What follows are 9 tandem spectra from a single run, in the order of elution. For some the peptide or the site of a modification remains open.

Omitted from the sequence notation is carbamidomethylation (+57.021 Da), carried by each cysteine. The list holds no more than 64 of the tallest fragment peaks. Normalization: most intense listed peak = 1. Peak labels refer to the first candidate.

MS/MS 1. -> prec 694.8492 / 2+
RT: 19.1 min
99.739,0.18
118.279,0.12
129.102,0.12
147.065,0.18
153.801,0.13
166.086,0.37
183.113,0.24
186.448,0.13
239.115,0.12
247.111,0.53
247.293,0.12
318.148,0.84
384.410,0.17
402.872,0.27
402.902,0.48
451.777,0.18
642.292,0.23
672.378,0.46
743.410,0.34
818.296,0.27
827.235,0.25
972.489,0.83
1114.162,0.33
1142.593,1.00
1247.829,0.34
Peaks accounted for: 672.378 (y7) | 743.410 (y8 +A) | 972.489 (y10 +ND) | 1142.593 (y12 +AV) | 247.111 (b2 +VM[Oxidation]) | 318.148 (b3 +A) | 129.102 (y1-18) | 183.113 (b2-64)
Proposed peptide: VM[Oxidation]AVNDAGAGRPSK
Estimated probability: 90%
Also possible: none
Calculated monoisotopic mass: 1387.6878 Da
Bonds covered: 5 of 13
Observed mass: 1387.684 Da
Residues whose order the peaks leave open: V1-M2, N5-D6, G8-K14

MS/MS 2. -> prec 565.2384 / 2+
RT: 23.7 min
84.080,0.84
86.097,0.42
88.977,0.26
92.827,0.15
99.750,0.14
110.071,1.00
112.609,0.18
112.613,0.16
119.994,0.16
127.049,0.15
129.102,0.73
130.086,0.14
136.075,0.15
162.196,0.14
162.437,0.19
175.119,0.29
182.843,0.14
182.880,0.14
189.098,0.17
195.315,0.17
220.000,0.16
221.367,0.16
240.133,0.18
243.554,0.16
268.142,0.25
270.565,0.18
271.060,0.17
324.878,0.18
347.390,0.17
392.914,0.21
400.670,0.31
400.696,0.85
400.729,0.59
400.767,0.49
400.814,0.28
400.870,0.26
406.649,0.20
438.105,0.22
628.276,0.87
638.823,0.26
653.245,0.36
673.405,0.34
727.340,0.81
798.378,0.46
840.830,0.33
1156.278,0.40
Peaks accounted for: 628.276 (y5) | 727.340 (y6 +V) | 798.378 (y7 +A) | 129.102 (y1-18) | 130.086 (y1-17) | 84.080 (immonium K-17) | 136.075 (immonium Y)
Proposed peptide: GGGCAVACSYK
Estimated probability: 90%
Also possible: none
Calculated monoisotopic mass: 1128.4692 Da
Bonds covered: 3 of 10
From protein: FACT complex subunit SSRP1 (A0A3Q0KPJ4)
Protein positions: 335-345
Observed mass: 1128.462 Da
Residues whose order the peaks leave open: G1-C4, A7-K11

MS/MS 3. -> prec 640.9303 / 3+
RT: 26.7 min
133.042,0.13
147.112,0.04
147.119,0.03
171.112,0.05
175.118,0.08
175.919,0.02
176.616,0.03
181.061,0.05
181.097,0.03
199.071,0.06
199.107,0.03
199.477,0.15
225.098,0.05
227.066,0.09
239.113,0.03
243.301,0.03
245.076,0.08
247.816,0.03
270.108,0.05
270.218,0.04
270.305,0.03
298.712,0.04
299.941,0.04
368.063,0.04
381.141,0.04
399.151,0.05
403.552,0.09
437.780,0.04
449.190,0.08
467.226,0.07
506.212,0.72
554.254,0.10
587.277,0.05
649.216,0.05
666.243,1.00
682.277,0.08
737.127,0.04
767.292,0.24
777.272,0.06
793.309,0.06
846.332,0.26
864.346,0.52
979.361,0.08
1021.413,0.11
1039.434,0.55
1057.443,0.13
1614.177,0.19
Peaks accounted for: 175.118 (y1 +R) | 449.190 (y4 +GGC) | 225.098 (y4^2+) | 506.212 (y5 +G) | 666.243 (y6 +C) | 767.292 (y7 +T) | 864.346 (y8 +P) | 979.361 (y9 +D) | 245.076 (b2 +ED) | 1057.443 (b10) | 649.216 (y6-17) | 846.332 (y8-18) | 227.066 (b2-18) | 399.151 (b4-18) | 1039.434 (b10-18) | 171.112 (internal-PT-28) | 181.097 (internal-PT-18) | 199.107 (internal-PT) | 239.113 (internal-HT) | 467.226 (internal-HTID) | 133.042 (immonium C(cam))
Proposed peptide: EDATSSHTIDPTCGGGCR
Estimated probability: 90%
Also possible: none
Calculated monoisotopic mass: 1919.7738 Da
Bonds covered: 8 of 17
Observed mass: 1919.769 Da
Residues whose order the peaks leave open: E1-D2, A3-I9, G15-C17

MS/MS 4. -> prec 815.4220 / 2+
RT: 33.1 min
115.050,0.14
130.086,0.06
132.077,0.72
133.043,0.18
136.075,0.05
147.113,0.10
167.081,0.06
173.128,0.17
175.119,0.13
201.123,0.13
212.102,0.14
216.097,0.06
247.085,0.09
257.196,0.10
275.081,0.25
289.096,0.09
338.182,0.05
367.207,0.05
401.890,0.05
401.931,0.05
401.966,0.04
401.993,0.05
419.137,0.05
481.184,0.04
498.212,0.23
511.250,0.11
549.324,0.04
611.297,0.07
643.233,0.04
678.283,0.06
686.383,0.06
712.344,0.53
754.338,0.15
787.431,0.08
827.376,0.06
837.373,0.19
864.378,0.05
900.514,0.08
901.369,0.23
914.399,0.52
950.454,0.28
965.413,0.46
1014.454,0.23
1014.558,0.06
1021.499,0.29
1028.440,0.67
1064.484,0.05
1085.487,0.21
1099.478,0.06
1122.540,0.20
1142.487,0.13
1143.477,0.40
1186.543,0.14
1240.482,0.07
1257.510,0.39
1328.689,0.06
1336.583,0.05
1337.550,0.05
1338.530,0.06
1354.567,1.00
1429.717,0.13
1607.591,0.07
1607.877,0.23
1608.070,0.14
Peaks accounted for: 147.113 (y1 +K) | 549.324 (y5) | 686.383 (y6 +H) | 787.431 (y7 +T) | 900.514 (y8 +L) | 1014.558 (y9 +N) | 1328.689 (y12 +GEQ) | 1429.717 (y13 +T) | 201.123 (b2 +SL) | 130.086 (y1-17) | 173.128 (a2)
Proposed peptide: SLTGEQNLTHSTTLK
Estimated probability: 90%
Also possible: none
Calculated monoisotopic mass: 1628.8370 Da
Bonds covered: 8 of 14
Observed mass: 1628.829 Da
Residues whose order the peaks leave open: S1-L2, G4-Q6, S11-L14
Probably co-isolated: IDNTTAIM[Oxidation]NENSYK, 2+, precursor 815.38. Ions: 511.250 (y4) | 754.338 (y6) | 901.369 (y7) | 1014.454 (y8) | 1085.487 (y9) | 1186.543 (y10)

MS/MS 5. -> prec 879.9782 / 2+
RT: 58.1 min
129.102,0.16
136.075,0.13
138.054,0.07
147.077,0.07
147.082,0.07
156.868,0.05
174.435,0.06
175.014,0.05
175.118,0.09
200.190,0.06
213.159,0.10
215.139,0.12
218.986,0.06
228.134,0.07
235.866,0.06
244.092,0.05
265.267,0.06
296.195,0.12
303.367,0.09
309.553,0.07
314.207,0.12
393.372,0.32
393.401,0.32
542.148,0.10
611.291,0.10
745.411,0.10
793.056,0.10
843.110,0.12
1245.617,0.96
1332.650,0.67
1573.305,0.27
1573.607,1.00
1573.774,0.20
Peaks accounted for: 175.118 (y1 +R) | 745.411 (y7) | 1245.617 (y12) | 1332.650 (y13 +S) | 213.159 (b2 +VL) | 314.207 (b3 +T) | 296.195 (b3-18)
Proposed peptide: VLTISPGSQMASVELAR
Estimated probability: 90%
Also possible: none
Calculated monoisotopic mass: 1757.9346 Da
Bonds covered: 6 of 16
Observed mass: 1757.942 Da
Residues whose order the peaks leave open: V1-L2, P6-M10, A11-A16

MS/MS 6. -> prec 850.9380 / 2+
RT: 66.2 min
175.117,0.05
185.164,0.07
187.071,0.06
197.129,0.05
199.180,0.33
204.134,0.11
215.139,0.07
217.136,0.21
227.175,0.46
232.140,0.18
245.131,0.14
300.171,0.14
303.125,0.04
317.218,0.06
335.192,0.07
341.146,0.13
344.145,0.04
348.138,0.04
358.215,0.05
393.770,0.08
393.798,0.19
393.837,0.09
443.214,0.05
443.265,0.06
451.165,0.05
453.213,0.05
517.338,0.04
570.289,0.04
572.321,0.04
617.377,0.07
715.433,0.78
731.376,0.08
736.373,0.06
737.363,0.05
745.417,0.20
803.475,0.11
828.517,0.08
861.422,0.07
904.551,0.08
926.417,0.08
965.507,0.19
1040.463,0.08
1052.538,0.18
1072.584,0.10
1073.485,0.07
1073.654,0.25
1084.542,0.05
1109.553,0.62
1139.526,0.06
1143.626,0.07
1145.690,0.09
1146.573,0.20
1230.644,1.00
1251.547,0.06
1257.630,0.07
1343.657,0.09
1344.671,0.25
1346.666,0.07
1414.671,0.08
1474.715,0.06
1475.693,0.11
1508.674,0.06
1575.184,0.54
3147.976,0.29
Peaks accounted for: 204.134 (y2 +GK) | 317.218 (y3 +L) | 517.338 (y5 +SL) | 745.417 (y8 +GGN) | 965.507 (y10 +GY) | 1052.538 (y11 +S) | 1109.553 (y12 +G) | 1343.657 (y14 +SF) | 1474.715 (y15 +M) | 227.175 (b2 +LI) | 358.215 (b3 +M) | 736.373 (b7) | 199.180 (a2)
Proposed peptide: LIMSFGSGYGGNSLLGK
Estimated probability: 99%
Also possible: none
Calculated monoisotopic mass: 1699.8603 Da
Bonds covered: 9 of 16
Observed mass: 1699.861 Da
Residues whose order the peaks leave open: S4-F5, G8-Y9, G10-N12, S13-L14, G16-K17

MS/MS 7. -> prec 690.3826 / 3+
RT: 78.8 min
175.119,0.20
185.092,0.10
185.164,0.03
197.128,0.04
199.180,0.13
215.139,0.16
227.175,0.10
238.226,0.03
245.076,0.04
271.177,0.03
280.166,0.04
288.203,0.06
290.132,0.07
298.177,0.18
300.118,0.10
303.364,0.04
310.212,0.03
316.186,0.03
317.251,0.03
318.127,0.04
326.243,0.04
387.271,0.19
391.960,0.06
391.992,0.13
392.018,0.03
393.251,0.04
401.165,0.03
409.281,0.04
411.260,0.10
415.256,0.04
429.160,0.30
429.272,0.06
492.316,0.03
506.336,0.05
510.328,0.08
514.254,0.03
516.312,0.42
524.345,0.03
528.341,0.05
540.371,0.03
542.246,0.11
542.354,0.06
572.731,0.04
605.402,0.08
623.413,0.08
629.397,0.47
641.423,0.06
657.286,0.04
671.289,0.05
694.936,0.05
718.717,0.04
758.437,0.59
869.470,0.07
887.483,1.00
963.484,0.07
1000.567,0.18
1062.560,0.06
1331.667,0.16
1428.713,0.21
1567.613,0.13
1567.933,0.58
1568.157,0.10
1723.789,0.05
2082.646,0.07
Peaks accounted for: 175.119 (y1 +R) | 288.203 (y2 +I) | 387.271 (y3 +V) | 516.312 (y4 +E) | 629.397 (y5 +L) | 758.437 (y6 +E) | 887.483 (y7 +E) | 1000.567 (y8 +I) | 1331.667 (y11 +SDE) | 1428.713 (y12 +P) | 227.175 (b2 +LL) | 429.272 (b4 +TT) | 542.354 (b5 +L) | 641.423 (b6 +V) | 271.177 (y2-17) | 869.470 (y7-18) | 310.212 (b3-18) | 411.260 (b4-18) | 524.345 (b5-18) | 623.413 (b6-18) | 199.180 (a2) | 185.092 (internal-PS) | 197.128 (internal-VP) | 215.139 (internal-LT) | 245.076 (internal-DE) | 298.177 (internal-LTT-18) | 300.118 (internal-PSD) | 316.186 (internal-LTT) | 415.256 (internal-TTLV) | 429.160 (internal-PSDE) | 542.246 (internal-PSDEI) | 671.289 (internal-PSDEIE)
Proposed peptide: LLTTLVPSDEIEELEVIR
Estimated probability: 99%
Also possible: none
Calculated monoisotopic mass: 2068.1304 Da
Bonds covered: 13 of 17
From protein: Spectrin beta chain (A0A3Q0KNV9)
Protein positions: 876-893
Observed mass: 2068.126 Da
Residues whose order the peaks leave open: S8-E10

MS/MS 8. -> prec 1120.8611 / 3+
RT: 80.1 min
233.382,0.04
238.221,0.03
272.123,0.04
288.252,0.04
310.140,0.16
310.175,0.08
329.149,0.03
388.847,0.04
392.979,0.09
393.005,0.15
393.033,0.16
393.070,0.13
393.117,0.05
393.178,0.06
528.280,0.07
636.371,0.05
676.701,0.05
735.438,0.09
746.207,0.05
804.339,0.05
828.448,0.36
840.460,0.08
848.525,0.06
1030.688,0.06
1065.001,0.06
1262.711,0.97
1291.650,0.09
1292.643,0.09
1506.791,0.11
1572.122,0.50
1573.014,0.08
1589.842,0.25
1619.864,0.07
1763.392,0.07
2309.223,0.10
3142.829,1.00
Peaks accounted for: 310.175 (y2 +YK) | 636.371 (y5 +NVL) | 735.438 (y6 +V) | 848.525 (y7 +I) | 1262.711 (y11) | 1589.842 (y14 +PTE) | 272.123 (internal-GVD) | 528.280 (internal-PGPYI)
Proposed peptide: INYNDNGDGTCGVDYLPTEPGPYIVNVLYK
Estimated probability: 60%
Also possible: none
Observed mass: 3359.561 Da

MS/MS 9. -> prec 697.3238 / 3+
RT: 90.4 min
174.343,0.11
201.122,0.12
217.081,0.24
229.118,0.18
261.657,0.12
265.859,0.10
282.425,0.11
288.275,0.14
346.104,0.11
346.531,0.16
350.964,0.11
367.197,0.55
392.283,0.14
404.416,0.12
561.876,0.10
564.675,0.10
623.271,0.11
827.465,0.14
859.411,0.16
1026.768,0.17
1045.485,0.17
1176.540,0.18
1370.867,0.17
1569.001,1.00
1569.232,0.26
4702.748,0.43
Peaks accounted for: 367.197 (y3 +YGK) | 859.411 (y7) | 217.081 (b2 +SE) | 1045.485 (b9)
Proposed peptide: SEIDLQDIMDAYESIYGK
Estimated probability: 90%
Also possible: none
Calculated monoisotopic mass: 2088.9562 Da
Bonds covered: 4 of 17
Observed mass: 2088.950 Da
Residues whose order the peaks leave open: S1-E2, I3-M9, D10-A11, Y12-I15, Y16-K18

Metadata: In terms of species, the sample is from Schistosoma mansoni. The protease used was trypsin. Instrument = Q Exactive HF.